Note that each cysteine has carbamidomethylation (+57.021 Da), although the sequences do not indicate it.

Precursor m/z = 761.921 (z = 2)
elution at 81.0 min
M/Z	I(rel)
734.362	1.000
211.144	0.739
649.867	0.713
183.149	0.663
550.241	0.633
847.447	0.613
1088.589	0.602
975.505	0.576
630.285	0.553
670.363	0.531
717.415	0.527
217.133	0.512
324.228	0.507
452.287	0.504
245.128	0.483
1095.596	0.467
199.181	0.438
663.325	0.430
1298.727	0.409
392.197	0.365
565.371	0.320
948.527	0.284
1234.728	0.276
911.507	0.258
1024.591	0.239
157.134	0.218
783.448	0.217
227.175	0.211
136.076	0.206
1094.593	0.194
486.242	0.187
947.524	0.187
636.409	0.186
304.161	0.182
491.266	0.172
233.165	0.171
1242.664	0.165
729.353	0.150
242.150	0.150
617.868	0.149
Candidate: ALPFFVMPLSSVSK (toss-up, 55%); or anything else (toss-up, 45%)
Observed mass: 1521.827 Da
Matched peaks: y7 = 717.415, y9 = 947.524, y10 = 1094.593, a2 = 157.134

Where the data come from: The study covers Sulfurospirillum multivorans and Sulfurospirillum cavolei NBRC 109482. Sample conditions: material: cells; extract: crude extract, short SDS gel cleanup. Digestion was done with trypsin. Precursors were fragmented using HCD; instrument: Orbitrap Fusion.